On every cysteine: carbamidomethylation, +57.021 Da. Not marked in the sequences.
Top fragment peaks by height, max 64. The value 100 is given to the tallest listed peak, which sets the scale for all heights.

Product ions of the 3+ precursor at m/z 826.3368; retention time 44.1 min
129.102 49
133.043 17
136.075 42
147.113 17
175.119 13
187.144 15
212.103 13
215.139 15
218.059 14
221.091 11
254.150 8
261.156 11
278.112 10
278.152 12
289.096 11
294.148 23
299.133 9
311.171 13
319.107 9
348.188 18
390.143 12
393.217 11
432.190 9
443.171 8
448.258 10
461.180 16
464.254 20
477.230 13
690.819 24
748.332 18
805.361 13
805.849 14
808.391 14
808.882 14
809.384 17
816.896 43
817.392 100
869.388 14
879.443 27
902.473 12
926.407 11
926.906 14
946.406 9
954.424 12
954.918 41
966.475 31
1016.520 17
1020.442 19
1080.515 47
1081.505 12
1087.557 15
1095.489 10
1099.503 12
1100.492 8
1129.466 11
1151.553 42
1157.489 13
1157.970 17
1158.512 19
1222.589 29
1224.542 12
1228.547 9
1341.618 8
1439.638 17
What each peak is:
  175.119 y(1)
  690.819 y(10)++
  748.332 y(11)++
  805.361 y(12)++
  869.388 y(13)++
  926.407 y(14)++
  954.918 y(15)++
  1020.442 y(16)++
  1157.489 y(19)++
  221.091 b(2)
  278.112 b(3)
  946.406 y(15)-NH3++
  133.043 imm C(cam)
  136.075 imm Y
  926.906 y(14)++ isotope
Likeliest peptide: YGGCMGNQNN[Deamidated]FENERECLQR, medium, 80%; else YGGCMGNQNNFENERECLQ[Deamidated]R, very low, 5%; else YGGCMGNQNNFEN[Deamidated]ERECLQR, very low, 5%
The peaks do not settle the modification site.

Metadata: The sample was taken from Dicentrarchus labrax. Sample conditions: material: blood serum. Digestion protease: trypsin. MS used: Orbitrap Exploris 480.